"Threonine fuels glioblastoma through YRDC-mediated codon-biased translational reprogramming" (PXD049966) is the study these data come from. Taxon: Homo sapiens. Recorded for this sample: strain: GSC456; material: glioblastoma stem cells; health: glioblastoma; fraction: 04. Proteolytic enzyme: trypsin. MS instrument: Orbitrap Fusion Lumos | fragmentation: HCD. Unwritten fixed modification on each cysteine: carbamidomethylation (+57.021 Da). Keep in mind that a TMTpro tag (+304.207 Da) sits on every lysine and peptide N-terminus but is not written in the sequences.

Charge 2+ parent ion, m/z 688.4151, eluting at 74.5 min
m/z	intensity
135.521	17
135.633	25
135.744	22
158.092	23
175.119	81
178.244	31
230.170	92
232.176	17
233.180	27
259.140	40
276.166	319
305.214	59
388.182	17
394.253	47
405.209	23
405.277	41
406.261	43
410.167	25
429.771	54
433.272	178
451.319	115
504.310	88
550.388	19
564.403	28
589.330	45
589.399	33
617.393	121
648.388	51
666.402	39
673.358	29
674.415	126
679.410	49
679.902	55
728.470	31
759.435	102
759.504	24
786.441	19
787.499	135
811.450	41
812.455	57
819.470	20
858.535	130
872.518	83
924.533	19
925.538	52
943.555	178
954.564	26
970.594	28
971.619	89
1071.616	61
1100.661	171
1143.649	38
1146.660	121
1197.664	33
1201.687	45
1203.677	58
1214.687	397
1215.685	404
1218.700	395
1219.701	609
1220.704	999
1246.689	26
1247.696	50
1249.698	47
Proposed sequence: QAIGIALETR (99%)
Molecular formula: C54[13C]7H107N15[15N]2O18
Backbone bonds with an ion: 9 of 9
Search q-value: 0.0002
Neutral mass: 1374.816 Da
Fragment annotation:
y1-NH3 158.092
y1 175.119
y2-NH3 259.140
y2 276.166
cleaved tag 305.214
y3-NH3 388.182
y3 405.209
a1 405.277
b1 433.272
b2 504.310
y5 589.330
a3 589.399
b3 617.393
b4 674.415
precursor-H2O++ 679.410
precursor-NH3++ 679.902
y7 759.435
a5 759.504
b5 787.499
b6 858.535
y8 872.518
y9-H2O 925.538
y9 943.555
b7 971.619
b8 1100.661